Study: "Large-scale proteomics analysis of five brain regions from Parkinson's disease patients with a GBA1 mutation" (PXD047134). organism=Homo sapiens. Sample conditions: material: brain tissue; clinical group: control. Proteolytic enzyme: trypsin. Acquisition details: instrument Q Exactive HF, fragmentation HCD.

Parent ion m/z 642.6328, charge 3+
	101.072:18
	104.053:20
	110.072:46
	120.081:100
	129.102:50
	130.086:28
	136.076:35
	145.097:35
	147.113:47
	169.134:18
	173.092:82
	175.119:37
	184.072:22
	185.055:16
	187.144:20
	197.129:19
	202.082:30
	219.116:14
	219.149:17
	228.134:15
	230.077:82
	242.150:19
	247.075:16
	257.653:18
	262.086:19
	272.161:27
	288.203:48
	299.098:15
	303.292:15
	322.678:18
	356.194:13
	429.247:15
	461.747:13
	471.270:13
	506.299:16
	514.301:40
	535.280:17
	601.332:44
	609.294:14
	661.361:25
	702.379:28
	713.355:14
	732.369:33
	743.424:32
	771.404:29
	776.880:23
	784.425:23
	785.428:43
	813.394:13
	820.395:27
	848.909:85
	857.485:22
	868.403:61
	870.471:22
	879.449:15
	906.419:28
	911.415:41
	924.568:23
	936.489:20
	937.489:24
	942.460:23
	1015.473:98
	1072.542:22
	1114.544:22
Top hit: NDGSQERPYFMSPELR, 99%
Chemical formula: C82H124N24O28S
Theoretical neutral mass: 1924.8738 Da
Precursor mass error: +1.5 ppm
Matched intensity: 35%
Cleavages seen: 10 of 15
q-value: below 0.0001
Source protein: Isoform 2 of Choline transporter-like protein 2 (SLC44A2, Q8IWA5-2)
Location: 678-693
Organism: Homo sapiens
Residues the ladder does not order: Q5-Y9, P13-E14
Fragment matches:
101.072	Imm-Q
104.053	Imm-M
120.081	Imm-F
136.076	Imm-Y
175.119	y1
202.082	a2
230.077	b2
257.653	y4^2
288.203	y2
514.301	y4
601.332	y5
732.369	y6
776.880	y12^2
820.395	y13^2
848.909	y14^2
879.449	y7
906.419	y15^2